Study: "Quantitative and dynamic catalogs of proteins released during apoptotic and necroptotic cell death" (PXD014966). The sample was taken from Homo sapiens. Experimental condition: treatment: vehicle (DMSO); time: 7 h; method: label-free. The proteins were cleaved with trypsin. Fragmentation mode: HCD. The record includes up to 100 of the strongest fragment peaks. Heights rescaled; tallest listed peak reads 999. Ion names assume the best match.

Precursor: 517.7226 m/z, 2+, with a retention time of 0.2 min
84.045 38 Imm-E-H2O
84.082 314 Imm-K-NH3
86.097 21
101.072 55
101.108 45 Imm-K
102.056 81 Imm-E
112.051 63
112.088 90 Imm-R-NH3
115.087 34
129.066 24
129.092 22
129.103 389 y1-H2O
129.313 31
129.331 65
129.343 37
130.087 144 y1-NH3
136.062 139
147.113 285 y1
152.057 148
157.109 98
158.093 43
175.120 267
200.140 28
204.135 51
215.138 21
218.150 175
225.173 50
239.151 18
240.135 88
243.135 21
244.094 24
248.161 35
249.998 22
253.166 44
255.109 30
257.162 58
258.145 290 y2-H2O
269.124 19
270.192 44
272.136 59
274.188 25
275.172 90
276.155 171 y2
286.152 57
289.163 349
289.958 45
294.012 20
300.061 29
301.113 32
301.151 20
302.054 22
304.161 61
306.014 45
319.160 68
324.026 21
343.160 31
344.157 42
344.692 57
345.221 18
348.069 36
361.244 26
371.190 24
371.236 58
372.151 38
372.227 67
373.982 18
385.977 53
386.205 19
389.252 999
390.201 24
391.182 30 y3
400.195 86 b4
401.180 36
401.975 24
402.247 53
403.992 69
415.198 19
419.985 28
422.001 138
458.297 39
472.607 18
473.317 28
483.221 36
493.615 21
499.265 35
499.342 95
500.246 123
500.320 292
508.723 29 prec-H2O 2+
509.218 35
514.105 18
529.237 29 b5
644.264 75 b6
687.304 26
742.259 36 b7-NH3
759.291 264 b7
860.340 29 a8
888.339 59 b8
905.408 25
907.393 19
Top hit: RGADEDDEK (0.99)
Elemental formula: C39H63N13O20
Share of listed intensity explained: 32%
Bonds covered: 5 of 8
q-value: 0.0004
Protein match: Spliceosome associated factor 3, U4/U6 recycling protein (SART3, Q15020)
Protein positions: 623-631
Species: Homo sapiens